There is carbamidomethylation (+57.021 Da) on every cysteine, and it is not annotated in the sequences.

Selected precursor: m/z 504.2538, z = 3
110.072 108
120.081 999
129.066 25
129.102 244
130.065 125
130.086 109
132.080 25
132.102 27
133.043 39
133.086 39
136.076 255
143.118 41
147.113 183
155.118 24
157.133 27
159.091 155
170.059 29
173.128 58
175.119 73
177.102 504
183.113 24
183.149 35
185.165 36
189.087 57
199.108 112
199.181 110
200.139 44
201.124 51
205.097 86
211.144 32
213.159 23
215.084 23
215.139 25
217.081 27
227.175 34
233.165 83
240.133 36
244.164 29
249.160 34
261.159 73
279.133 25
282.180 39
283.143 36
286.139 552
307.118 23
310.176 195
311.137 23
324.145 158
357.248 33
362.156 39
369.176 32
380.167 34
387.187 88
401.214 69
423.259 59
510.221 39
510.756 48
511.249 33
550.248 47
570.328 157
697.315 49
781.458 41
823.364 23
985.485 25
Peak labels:
ion	m/z
imm H	110.072
imm F	120.081
y1-H2O	129.102
y1-NH3	130.086
imm Y	136.076
y1	147.113
imm W	159.091
int(SL-CO)	173.128
int(SL-H2O)	183.113
int(SL)	201.124
int(LF-CO)	233.165
int(LF)	261.159
y2	310.176
b2	324.145
b6-H2O++	362.156
y3	423.259
b3	510.221
y4	570.328
Candidate sequences: {"WHWSSGSLFLYK": "99%"}
Calculated monoisotopic mass: 1509.7405 Da
Precursor error: -0.6 ppm
Explained intensity: 50%
Backbone bonds with an ion: 6 of 11
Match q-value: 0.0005
Source protein: Lithostathine-1 (Reg1, P43137)
Position in protein: 110-121
Organism: Mus musculus
Measured neutral mass: 1509.740 Da
Order not shown by the fragments: W1-H2, S4-L8

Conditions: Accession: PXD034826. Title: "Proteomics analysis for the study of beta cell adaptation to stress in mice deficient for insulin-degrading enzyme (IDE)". The sample under study is from Mus musculus. The study asks how deficiency of insulin-degrading enzyme (IDE) affects protein homeostasis and the unfolded protein response in pancreatic beta cells. Islets from three IDE knockout and three wild-type non-obese diabetic (NOD) mice were compared by label-free proteomics, each sample injected three times. Recorded for this sample: strain: NOD; material: pancreatic islets. Digestion enzyme: trypsin. The data come from timsTOF. The software merged each recognised isotope cluster into one peak at charge 1.